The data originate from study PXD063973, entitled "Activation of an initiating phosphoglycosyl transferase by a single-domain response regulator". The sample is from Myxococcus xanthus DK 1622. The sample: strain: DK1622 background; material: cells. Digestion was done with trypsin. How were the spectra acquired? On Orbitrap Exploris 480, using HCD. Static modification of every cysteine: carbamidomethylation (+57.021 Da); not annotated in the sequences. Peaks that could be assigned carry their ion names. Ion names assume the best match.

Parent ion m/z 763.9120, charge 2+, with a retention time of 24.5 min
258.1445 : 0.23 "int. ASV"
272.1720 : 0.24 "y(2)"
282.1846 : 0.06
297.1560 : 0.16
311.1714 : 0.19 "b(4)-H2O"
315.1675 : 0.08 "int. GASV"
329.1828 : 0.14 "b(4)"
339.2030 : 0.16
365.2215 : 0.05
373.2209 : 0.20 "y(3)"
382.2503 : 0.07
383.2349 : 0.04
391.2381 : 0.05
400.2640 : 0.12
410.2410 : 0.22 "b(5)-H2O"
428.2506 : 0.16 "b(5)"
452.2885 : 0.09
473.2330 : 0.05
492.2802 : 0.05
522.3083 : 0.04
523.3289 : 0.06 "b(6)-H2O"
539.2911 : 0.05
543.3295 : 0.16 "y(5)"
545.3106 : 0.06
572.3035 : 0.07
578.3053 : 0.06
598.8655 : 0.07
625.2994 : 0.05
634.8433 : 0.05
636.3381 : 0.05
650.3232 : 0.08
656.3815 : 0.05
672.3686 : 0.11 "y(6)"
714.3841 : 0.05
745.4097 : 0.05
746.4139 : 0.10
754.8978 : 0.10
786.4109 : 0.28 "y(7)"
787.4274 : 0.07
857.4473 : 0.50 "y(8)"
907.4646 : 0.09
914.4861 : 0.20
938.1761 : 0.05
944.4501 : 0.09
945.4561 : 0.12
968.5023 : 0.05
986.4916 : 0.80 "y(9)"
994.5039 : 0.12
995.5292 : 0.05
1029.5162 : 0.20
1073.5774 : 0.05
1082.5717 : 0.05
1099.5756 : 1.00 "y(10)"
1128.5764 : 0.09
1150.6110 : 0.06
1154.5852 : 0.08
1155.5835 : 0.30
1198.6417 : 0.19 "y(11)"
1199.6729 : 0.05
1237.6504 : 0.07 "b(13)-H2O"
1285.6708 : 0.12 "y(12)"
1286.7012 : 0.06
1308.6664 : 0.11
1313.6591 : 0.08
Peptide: LGASVLEANEGLTPR
Reliability: 0.99
Modified residues: none | Molecular formula: C65H111N19O23 | Error: -0.4 ppm | Share of listed intensity explained: 56% | Backbone bonds with an ion: 10 of 14 | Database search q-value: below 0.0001 | Organism: Myxococcus xanthus | Neutral mass: 1525.809 Da | Residues the ladder does not order: L1-A3, G11-L12, P14-R15
Probably co-isolated: LTGQVDPEEADLLK (2+, m/z 764.40): y(8) 914.4861, y(9) 1029.5162, y(10) 1128.5764, y(12) 1313.6591